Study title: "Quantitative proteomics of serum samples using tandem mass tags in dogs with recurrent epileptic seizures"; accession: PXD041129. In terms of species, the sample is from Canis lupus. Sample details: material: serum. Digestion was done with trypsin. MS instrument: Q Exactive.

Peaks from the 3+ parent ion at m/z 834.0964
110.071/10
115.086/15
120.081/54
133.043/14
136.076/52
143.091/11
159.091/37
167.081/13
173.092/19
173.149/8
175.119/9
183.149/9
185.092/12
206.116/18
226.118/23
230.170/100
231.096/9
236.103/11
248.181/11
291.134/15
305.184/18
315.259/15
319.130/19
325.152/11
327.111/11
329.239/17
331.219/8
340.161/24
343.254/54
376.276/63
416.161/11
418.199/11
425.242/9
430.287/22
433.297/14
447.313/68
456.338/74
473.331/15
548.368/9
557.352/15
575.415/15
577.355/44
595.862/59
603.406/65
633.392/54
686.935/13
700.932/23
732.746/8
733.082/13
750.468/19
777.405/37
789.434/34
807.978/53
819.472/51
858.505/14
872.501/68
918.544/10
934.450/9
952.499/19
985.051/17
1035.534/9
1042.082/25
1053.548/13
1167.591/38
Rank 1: [TMT6plex]-TVFPDYTNPSC[Carbamidomethyl]AVWWAK[TMT6plex]
Match confidence: 99%
Modified residues: a TMT 6/10/11-plex tag on the N-terminus, carbamidomethylation on C11 and a TMT 6/10/11-plex tag on K17
Mass error: +0.4 ppm
Intensity explained: 43%
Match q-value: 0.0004
Precursor neutral mass: 2499.267 Da
Order taken from the database: P4-D5, P9-A12
Ion assignments: 120.081 immonium F; 133.043 immonium C(cam); 136.076 immonium Y; 159.091 immonium W; 230.170 whole tag; 331.219 b1; 376.276 y1; 416.161 int(PSC[Carbamidomethyl]A); 430.287 b2; 447.313 y2; 577.355 b3; 633.392 y3; 789.434 b5; 819.472 y4; 918.544 y5; 952.499 b6; 1035.534 b7-H2O; 1053.548 b7; 1167.591 b8